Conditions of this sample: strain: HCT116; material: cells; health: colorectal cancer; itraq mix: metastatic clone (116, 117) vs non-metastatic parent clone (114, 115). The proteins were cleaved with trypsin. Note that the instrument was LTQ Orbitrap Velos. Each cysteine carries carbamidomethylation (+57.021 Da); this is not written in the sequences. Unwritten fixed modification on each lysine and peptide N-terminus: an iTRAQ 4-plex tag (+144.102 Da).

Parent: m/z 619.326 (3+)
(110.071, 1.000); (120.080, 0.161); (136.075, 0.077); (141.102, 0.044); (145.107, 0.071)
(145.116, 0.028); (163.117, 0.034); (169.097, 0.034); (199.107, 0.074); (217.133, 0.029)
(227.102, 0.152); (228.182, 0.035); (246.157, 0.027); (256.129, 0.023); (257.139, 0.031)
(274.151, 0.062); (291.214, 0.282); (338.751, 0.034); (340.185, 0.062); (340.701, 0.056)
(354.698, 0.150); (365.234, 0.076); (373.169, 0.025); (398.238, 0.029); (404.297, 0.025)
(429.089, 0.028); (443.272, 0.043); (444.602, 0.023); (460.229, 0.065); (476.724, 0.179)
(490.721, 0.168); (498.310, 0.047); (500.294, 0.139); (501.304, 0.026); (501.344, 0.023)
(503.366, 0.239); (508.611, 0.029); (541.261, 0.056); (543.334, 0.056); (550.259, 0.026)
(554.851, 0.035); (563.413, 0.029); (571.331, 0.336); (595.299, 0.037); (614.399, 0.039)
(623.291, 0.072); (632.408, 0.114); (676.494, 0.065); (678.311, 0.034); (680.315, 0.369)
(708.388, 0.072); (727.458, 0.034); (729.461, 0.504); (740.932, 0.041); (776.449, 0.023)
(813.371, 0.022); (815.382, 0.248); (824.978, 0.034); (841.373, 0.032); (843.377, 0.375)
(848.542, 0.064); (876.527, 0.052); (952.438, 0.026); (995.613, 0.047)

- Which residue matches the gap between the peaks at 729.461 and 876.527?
  Delta = 147.066; match: phenylalanine (F) (residue mass 147.068).

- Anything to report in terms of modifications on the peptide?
  No, none to report.

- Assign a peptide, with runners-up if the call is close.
  1. EWYGYHFPELVK (prob. 99%)

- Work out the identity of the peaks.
  291.214 y1
503.366 y3
632.408 y4
729.461 y5
365.234 y5(2+)
876.527 y6
274.151 b1
460.229 b2
623.291 b3
680.315 b4
843.377 b5
490.721 b6(2+)
614.399 y4-H2O
246.157 a1
595.299 a3
815.382 a5
199.107 internal-PE-CO
227.102 internal-PE
340.185 internal-PEL
110.071 imm(H)
120.080 imm(F)
136.075 imm(Y)

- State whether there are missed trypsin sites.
  No site was missed.

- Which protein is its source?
  Nucleolar protein 56 (NOP56, O00567), residues 191 to 202.

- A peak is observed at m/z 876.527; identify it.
  At m/z 876.527: y6, corresponding to the last 6 residues (FPELVK), charge 1+.

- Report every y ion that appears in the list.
  y1, y3, y4, y5 and y6.